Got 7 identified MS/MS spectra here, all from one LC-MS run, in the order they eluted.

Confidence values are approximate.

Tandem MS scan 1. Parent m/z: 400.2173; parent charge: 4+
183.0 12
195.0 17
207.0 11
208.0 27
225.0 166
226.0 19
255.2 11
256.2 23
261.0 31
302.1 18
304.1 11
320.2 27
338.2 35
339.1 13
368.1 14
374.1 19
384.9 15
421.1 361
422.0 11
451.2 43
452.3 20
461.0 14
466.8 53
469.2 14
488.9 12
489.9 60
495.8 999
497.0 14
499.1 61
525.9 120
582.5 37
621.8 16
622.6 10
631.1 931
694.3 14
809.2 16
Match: LSHPLIKDGWFRE - secure
Ion assignments:
183.0 12 unassigned
195.0 17 unassigned
207.0 11 unassigned
208.0 27 unassigned
225.0 166 unassigned
226.0 19 unassigned
255.2 11 unassigned
256.2 23 unassigned
261.0 31 unassigned
302.1 18 unassigned
304.1 11 unassigned
320.2 27 b(3)-H2O+
338.2 35 b(3)+
339.1 13 unassigned
368.1 14 unassigned
374.1 19 unassigned
384.9 15 unassigned
421.1 361 y(10)+++
422.0 11 unassigned
451.2 43 y(3)+
452.3 20 unassigned
461.0 14 unassigned
466.8 53 y(11)+++
469.2 14 unassigned
488.9 12 unassigned
489.9 60 unassigned
495.8 999 y(12)+++
497.0 14 unassigned
499.1 61 unassigned
525.9 120 y(8)++
582.5 37 y(9)++
621.8 16 unassigned
622.6 10 unassigned
631.1 931 y(10)++
694.3 14 unassigned
809.2 16 unassigned

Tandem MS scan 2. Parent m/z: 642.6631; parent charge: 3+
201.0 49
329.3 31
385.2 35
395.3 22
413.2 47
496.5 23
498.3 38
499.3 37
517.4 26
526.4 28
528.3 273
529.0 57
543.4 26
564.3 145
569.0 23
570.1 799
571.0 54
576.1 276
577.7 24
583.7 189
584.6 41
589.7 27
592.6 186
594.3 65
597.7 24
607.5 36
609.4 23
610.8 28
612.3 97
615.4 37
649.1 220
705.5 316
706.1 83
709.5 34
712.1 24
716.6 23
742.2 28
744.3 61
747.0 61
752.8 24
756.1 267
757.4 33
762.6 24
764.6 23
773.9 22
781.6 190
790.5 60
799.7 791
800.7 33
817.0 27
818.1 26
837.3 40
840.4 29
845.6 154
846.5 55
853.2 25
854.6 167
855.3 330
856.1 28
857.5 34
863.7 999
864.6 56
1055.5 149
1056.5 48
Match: TVQSTIIQPTIDGMRHE - secure
Ion assignments:
201.0 49 unassigned
329.3 31 b(3)+
385.2 35 unassigned
395.3 22 unassigned
413.2 47 unassigned
496.5 23 unassigned
498.3 38 unassigned
499.3 37 unassigned
517.4 26 b(5)+
526.4 28 unassigned
528.3 273 y(9)++
529.0 57 unassigned
543.4 26 unassigned
564.3 145 unassigned
569.0 23 unassigned
570.1 799 y(15)-H2O+++
571.0 54 unassigned
576.1 276 y(15)+++
577.7 24 unassigned
583.7 189 unassigned
584.6 41 unassigned
589.7 27 unassigned
592.6 186 y(10)++
594.3 65 unassigned
597.7 24 unassigned
607.5 36 unassigned
609.4 23 unassigned
610.8 28 unassigned
612.3 97 y(5)-NH3+ or b(6)-H2O+
615.4 37 unassigned
649.1 220 y(11)++
705.5 316 y(12)++
706.1 83 unassigned
709.5 34 unassigned
712.1 24 unassigned
716.6 23 unassigned
742.2 28 unassigned
744.3 61 y(6)+
747.0 61 unassigned
752.8 24 unassigned
756.1 267 y(13)++
757.4 33 unassigned
762.6 24 unassigned
764.6 23 unassigned
773.9 22 unassigned
781.6 190 unassigned
790.5 60 unassigned
799.7 791 y(14)++
800.7 33 unassigned
817.0 27 unassigned
818.1 26 unassigned
837.3 40 unassigned
840.4 29 y(7)-NH3+
845.6 154 unassigned
846.5 55 unassigned
853.2 25 unassigned
854.6 167 y(15)-H2O++
855.3 330 unassigned
856.1 28 unassigned
857.5 34 y(7)+
863.7 999 y(15)++
864.6 56 unassigned
1055.5 149 y(9)+
1056.5 48 y(9)+ isotope

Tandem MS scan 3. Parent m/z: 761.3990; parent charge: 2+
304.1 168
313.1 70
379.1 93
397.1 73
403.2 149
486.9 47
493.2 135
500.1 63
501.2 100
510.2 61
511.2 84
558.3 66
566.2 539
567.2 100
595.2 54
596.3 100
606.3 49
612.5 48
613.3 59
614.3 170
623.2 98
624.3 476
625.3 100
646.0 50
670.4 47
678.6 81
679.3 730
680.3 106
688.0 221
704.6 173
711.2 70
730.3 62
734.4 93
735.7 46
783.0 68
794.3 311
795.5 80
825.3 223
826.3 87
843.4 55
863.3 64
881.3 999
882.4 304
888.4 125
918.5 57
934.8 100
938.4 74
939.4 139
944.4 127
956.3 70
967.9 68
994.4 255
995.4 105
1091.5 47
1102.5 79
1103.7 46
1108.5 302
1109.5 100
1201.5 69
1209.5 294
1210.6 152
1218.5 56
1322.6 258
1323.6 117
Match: QALTNLSDLYVRE - secure
Ion assignments:
304.1 168 y(2)+
313.1 70 b(3)+
379.1 93 unassigned
397.1 73 b(4)-NH3+
403.2 149 y(3)+
486.9 47 unassigned
493.2 135 unassigned
500.1 63 a(5)+
501.2 100 unassigned
510.2 61 b(5)-H2O+
511.2 84 b(5)-NH3+
558.3 66 unassigned
566.2 539 y(4)+
567.2 100 y(4)+ isotope
595.2 54 unassigned
596.3 100 y(10)-H2O++
606.3 49 unassigned
612.5 48 unassigned
613.3 59 a(6)+
614.3 170 unassigned
623.2 98 b(6)-H2O+
624.3 476 b(6)-NH3+
625.3 100 b(6)-NH3+ isotope
646.0 50 unassigned
670.4 47 unassigned
678.6 81 unassigned
679.3 730 y(5)+
680.3 106 y(5)+ isotope
688.0 221 b(12)++
704.6 173 unassigned
711.2 70 b(7)-NH3+
730.3 62 unassigned
734.4 93 unassigned
735.7 46 unassigned
783.0 68 unassigned
794.3 311 y(6)+
795.5 80 unassigned
825.3 223 b(8)-H2O+
826.3 87 unassigned
843.4 55 b(8)+
863.3 64 y(7)-H2O+
881.3 999 y(7)+
882.4 304 y(7)+ isotope
888.4 125 unassigned
918.5 57 unassigned
934.8 100 unassigned
938.4 74 b(9)-H2O+
939.4 139 b(9)-NH3+
944.4 127 unassigned
956.3 70 b(9)+
967.9 68 unassigned
994.4 255 y(8)+
995.4 105 y(8)+ isotope
1091.5 47 unassigned
1102.5 79 b(10)-NH3+
1103.7 46 b(10)-NH3+ isotope
1108.5 302 y(9)+
1109.5 100 y(9)+ isotope
1201.5 69 b(11)-NH3+
1209.5 294 y(10)+
1210.6 152 y(10)+ isotope
1218.5 56 b(11)+
1322.6 258 y(11)+
1323.6 117 y(11)+ isotope

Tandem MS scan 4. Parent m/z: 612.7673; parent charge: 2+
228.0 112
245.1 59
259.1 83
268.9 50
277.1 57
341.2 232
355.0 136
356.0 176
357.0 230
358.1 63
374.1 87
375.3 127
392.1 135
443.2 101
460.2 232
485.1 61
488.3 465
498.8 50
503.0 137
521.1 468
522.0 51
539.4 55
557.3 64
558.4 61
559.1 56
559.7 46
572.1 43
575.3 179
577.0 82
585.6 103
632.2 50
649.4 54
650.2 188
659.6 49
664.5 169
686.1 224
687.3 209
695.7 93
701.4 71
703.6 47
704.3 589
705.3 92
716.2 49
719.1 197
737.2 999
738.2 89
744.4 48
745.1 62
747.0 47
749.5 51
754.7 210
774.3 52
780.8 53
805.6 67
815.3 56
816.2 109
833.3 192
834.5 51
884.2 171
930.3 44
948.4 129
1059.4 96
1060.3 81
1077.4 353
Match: LNLFSEEDEE - secure
Ion assignments:
228.0 112 b(2)+
245.1 59 unassigned
259.1 83 y(2)-H2O+
268.9 50 unassigned
277.1 57 y(2)+
341.2 232 b(3)+
355.0 136 unassigned
356.0 176 unassigned
357.0 230 unassigned
358.1 63 unassigned
374.1 87 y(3)-H2O+
375.3 127 unassigned
392.1 135 y(3)+
443.2 101 unassigned
460.2 232 a(4)+
485.1 61 unassigned
488.3 465 b(4)+
498.8 50 unassigned
503.0 137 y(4)-H2O+
521.1 468 y(4)+
522.0 51 y(4)+ isotope
539.4 55 unassigned
557.3 64 b(5)-H2O+
558.4 61 unassigned
559.1 56 unassigned
559.7 46 unassigned
572.1 43 unassigned
575.3 179 b(5)+
577.0 82 unassigned
585.6 103 unassigned
632.2 50 y(5)-H2O+
649.4 54 unassigned
650.2 188 y(5)+
659.6 49 unassigned
664.5 169 unassigned
686.1 224 unassigned
687.3 209 unassigned
695.7 93 unassigned
701.4 71 unassigned
703.6 47 unassigned
704.3 589 b(6)+
705.3 92 b(6)+ isotope
716.2 49 unassigned
719.1 197 unassigned
737.2 999 y(6)+
738.2 89 y(6)+ isotope
744.4 48 unassigned
745.1 62 unassigned
747.0 47 unassigned
749.5 51 unassigned
754.7 210 unassigned
774.3 52 unassigned
780.8 53 unassigned
805.6 67 unassigned
815.3 56 b(7)-H2O+
816.2 109 unassigned
833.3 192 b(7)+
834.5 51 b(7)+ isotope
884.2 171 y(7)+
930.3 44 b(8)-H2O+
948.4 129 b(8)+
1059.4 96 b(9)-H2O+
1060.3 81 b(9)-H2O+ isotope
1077.4 353 b(9)+

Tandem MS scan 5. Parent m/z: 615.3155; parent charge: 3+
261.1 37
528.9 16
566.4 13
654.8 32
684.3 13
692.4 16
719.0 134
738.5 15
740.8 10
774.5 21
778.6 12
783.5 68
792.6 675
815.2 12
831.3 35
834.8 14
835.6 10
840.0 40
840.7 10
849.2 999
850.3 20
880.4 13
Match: TDFKLSSTKALDEFLE - probable
Ion assignments:
261.1 37 y(2)+
528.9 16 unassigned
566.4 13 unassigned
654.8 32 b(12)++
684.3 13 unassigned
692.4 16 unassigned
719.0 134 b(13)++
738.5 15 unassigned
740.8 10 unassigned
774.5 21 unassigned
778.6 12 unassigned
783.5 68 b(14)-H2O++
792.6 675 b(14)++
815.2 12 unassigned
831.3 35 unassigned
834.8 14 unassigned
835.6 10 unassigned
840.0 40 b(15)-H2O++
840.7 10 unassigned
849.2 999 b(15)++
850.3 20 unassigned
880.4 13 b(8)+

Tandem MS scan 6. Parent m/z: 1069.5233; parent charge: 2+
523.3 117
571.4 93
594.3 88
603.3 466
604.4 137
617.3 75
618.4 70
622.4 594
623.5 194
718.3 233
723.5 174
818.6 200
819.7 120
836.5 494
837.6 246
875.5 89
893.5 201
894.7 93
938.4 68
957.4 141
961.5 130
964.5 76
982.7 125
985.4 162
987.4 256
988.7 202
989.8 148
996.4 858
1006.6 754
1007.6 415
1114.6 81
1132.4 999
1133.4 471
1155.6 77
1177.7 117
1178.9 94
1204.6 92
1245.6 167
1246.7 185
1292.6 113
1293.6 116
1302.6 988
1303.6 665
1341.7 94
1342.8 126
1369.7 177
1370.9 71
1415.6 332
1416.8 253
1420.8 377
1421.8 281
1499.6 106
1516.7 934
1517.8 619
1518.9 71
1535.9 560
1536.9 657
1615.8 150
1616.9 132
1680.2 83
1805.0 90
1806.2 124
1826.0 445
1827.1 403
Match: LGAAPLVTLGLGNDQDPDGWE - secure
Ion assignments:
523.3 117 b(6)+
571.4 93 unassigned
594.3 88 a(7)+
603.3 466 y(5)+
604.4 137 unassigned
617.3 75 unassigned
618.4 70 unassigned
622.4 594 b(7)+
623.5 194 b(7)+ isotope
718.3 233 y(6)+
723.5 174 b(8)+
818.6 200 b(9)-H2O+
819.7 120 b(9)-H2O+ isotope
836.5 494 b(9)+
837.6 246 b(9)+ isotope
875.5 89 b(10)-H2O+
893.5 201 b(10)+
894.7 93 unassigned
938.4 68 unassigned
957.4 141 unassigned
961.5 130 y(8)+
964.5 76 unassigned
982.7 125 unassigned
985.4 162 unassigned
987.4 256 unassigned
988.7 202 b(11)-H2O+
989.8 148 b(11)-H2O+ isotope
996.4 858 unassigned
1006.6 754 b(11)+
1007.6 415 b(11)+ isotope
1114.6 81 unassigned
1132.4 999 y(10)+
1133.4 471 y(10)+ isotope
1155.6 77 unassigned
1177.7 117 b(13)+
1178.9 94 b(13)+ isotope
1204.6 92 unassigned
1245.6 167 y(11)+
1246.7 185 unassigned
1292.6 113 b(14)+
1293.6 116 unassigned
1302.6 988 y(12)+
1303.6 665 y(12)+ isotope
1341.7 94 unassigned
1342.8 126 unassigned
1369.7 177 unassigned
1370.9 71 unassigned
1415.6 332 y(13)+
1416.8 253 unassigned
1420.8 377 b(15)+
1421.8 281 b(15)+ isotope
1499.6 106 y(14)-NH3+
1516.7 934 y(14)+
1517.8 619 y(14)+ isotope
1518.9 71 unassigned
1535.9 560 b(16)+
1536.9 657 b(16)+ isotope
1615.8 150 y(15)+ or b(17)-NH3+
1616.9 132 unassigned
1680.2 83 unassigned
1805.0 90 b(19)+
1806.2 124 unassigned
1826.0 445 y(17)+
1827.1 403 y(17)+ isotope

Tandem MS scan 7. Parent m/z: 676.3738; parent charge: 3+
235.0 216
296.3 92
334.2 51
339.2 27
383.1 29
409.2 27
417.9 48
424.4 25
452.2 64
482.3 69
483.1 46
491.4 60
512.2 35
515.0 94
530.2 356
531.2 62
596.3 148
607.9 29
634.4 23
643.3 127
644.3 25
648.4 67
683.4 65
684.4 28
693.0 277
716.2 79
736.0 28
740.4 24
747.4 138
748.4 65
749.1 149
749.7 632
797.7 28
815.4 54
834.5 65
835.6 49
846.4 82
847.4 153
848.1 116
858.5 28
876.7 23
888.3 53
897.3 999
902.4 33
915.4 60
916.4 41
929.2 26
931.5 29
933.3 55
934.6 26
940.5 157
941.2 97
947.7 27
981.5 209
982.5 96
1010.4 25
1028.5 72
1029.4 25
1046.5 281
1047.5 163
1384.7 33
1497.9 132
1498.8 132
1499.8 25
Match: VAPSQLSYSLPQIIPVVSE - secure
Ion assignments:
235.0 216 y(2)+
296.3 92 unassigned
334.2 51 y(3)+
339.2 27 unassigned
383.1 29 unassigned
409.2 27 unassigned
417.9 48 unassigned
424.4 25 unassigned
452.2 64 unassigned
482.3 69 unassigned
483.1 46 unassigned
491.4 60 unassigned
512.2 35 y(5)-H2O+
515.0 94 b(10)-H2O++
530.2 356 y(5)+
531.2 62 y(5)+ isotope
596.3 148 b(6)+
607.9 29 unassigned
634.4 23 unassigned
643.3 127 y(6)+
644.3 25 y(6)+ isotope
648.4 67 unassigned
683.4 65 b(7)+
684.4 28 b(7)+ isotope
693.0 277 b(13)++
716.2 79 unassigned
736.0 28 unassigned
740.4 24 b(14)-H2O++
747.4 138 unassigned
748.4 65 unassigned
749.1 149 unassigned
749.7 632 b(14)++
797.7 28 unassigned
815.4 54 unassigned
834.5 65 unassigned
835.6 49 unassigned
846.4 82 b(8)+
847.4 153 b(16)++
848.1 116 unassigned
858.5 28 unassigned
876.7 23 unassigned
888.3 53 unassigned
897.3 999 b(17)++
902.4 33 unassigned
915.4 60 b(9)-H2O+
916.4 41 unassigned
929.2 26 unassigned
931.5 29 b(18)-H2O++
933.3 55 b(9)+
934.6 26 unassigned
940.5 157 b(18)++
941.2 97 unassigned
947.7 27 unassigned
981.5 209 y(9)+
982.5 96 y(9)+ isotope
1010.4 25 unassigned
1028.5 72 b(10)-H2O+
1029.4 25 unassigned
1046.5 281 b(10)+
1047.5 163 b(10)+ isotope
1384.7 33 b(13)+
1497.9 132 b(14)+
1498.8 132 b(14)+ isotope
1499.8 25 unassigned

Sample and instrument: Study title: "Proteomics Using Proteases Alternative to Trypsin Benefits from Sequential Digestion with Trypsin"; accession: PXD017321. This sample is of Schizosaccharomyces pombe OY26 origin. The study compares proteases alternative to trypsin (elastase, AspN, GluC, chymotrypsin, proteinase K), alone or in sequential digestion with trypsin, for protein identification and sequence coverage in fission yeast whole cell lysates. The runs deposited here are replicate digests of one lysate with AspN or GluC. The sample: strain: oy26; material: whole cell lysate; extract: in-gel digest with GluC. Enzymatic digestion was performed using Glu-C. Fragmentation by CID; spectra measured on LTQ Orbitrap Elite. MS2 resolution: low (0.5 m/z tolerance).